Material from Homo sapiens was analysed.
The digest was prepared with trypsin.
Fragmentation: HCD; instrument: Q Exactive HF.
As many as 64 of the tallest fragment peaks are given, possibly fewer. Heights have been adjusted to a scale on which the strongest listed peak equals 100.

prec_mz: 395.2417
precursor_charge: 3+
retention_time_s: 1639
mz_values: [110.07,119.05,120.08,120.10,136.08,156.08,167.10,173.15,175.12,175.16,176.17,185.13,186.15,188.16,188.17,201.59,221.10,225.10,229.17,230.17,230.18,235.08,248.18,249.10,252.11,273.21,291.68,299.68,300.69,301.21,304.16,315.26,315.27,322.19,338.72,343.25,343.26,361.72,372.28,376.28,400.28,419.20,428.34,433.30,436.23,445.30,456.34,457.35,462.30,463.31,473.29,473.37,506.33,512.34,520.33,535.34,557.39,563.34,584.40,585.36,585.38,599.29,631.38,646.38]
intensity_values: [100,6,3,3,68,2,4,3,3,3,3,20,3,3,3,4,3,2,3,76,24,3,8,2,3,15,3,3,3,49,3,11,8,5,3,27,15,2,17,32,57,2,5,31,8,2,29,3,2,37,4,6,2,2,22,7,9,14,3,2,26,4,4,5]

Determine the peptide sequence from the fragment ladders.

Precursor m/z 395.2417, charge 3+, neutral mass 1182.703 Da.

In the y series, reading runs from the C-terminus and begins at water plus a proton (19.018):
y1 376.28: +357.26 = K(+229.16)
y2 433.30: +57.02 = G
y3 520.33: +87.03 = S
Mass difference, last y ion to MH+: 663.38 = unidentified residues

b ladder (N-terminus first), start = proton (1.007):
b1 301.21: +300.20 = A with the terminal +229.16
b2 400.28: +99.07 = V
b3 563.34: +163.06 = Y

Across the two ladders, b 563.34 to the complement of y 520.33: 101.05 = T

The match is the peptide [+229.1629]-AVYTSGK[+229.1629]. Its calculated mass is 1182.701 Da.

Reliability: secure
Matched peaks:
136.08  immonium Y
230.17  intact tag
273.21  a1
301.21  b1
372.28  a2
376.28  y1
400.28  b2
433.30  y2
520.33  y3
535.34  a3
563.34  b3
646.38  b4-H2O